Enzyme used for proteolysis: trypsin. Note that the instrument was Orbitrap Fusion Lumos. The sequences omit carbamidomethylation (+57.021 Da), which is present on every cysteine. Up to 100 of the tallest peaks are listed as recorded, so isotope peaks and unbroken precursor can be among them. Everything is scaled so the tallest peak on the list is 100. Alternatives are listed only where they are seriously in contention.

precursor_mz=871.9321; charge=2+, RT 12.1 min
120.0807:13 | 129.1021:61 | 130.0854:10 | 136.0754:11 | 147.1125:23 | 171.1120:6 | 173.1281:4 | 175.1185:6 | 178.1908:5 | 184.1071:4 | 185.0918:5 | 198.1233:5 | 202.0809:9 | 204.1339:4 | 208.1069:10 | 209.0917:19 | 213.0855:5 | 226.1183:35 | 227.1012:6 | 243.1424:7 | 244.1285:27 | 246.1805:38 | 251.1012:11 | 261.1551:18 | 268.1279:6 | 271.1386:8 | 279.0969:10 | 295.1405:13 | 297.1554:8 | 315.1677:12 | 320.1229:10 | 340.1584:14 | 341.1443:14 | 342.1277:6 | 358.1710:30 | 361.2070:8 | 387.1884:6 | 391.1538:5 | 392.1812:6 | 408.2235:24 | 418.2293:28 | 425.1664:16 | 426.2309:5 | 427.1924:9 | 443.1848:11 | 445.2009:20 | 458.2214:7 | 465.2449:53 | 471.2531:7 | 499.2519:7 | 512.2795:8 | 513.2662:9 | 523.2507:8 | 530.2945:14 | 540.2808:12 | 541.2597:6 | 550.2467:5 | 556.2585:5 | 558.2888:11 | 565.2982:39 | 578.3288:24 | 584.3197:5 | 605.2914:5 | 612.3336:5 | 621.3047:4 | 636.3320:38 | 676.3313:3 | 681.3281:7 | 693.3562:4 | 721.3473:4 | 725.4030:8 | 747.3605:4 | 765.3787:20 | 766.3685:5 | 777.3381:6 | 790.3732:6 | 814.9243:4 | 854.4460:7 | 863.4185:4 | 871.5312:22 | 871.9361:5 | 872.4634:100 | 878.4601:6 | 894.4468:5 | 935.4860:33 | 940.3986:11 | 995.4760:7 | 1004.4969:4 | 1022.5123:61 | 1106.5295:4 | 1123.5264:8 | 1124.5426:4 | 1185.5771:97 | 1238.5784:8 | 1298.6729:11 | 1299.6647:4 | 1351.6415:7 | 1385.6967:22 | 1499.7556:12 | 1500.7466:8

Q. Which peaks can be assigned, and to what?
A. 120.0807 -> F immonium | 129.1021 -> y_1-H2O | 130.0854 -> y_1-NH3 | 136.0754 -> Y immonium | 147.1125 -> y_1 | 171.1120 -> GL internal | 202.0809 -> NS internal | 226.1183 -> b_2-H2O | 227.1012 -> b_2-NH3 | 243.1424 -> KN internal | 244.1285 -> b_2 | 246.1805 -> y_2 | 251.1012 -> YS internal | 297.1554 -> NSI-H2O internal | 315.1677 -> NSI internal | 320.1229 -> FGD internal | 340.1584 -> b_3-H2O | 341.1443 -> b_3-NH3 | 358.1710 -> b_3 | 361.2070 -> y_3 | 387.1884 -> SGLE internal | 418.2293 -> y_4 | 427.1924 -> b_4-H2O | 445.2009 -> b_4 | 530.2945 -> a_5 | 540.2808 -> b_5-H2O | 541.2597 -> b_5-NH3 | 558.2888 -> b_5 | 565.2982 -> y_5 | 636.3320 -> y_6 | 693.3562 -> y_13^2+ | 721.3473 -> b_6 | 747.3605 -> y_7-H2O | 765.3787 -> y_7 | 790.3732 -> b_7-H2O | 863.4185 -> precursor-NH3^2+ | 871.9361 -> precursor^2+ | 878.4601 -> y_8 | 935.4860 -> y_9 | 1004.4969 -> y_10-H2O | 1022.5123 -> y_10 | 1185.5771 -> y_11 | 1298.6729 -> y_12 | 1385.6967 -> y_13 | 1499.7556 -> y_14 | 1500.7466 -> y_14 M+1

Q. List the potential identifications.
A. DKNSIYSGLEAFGDVK
Posterior probability: 0.99

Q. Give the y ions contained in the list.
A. y1, y2, y3, y4, y5, y6, y7, y8, y9, y10, y11, y12, y13 and y14.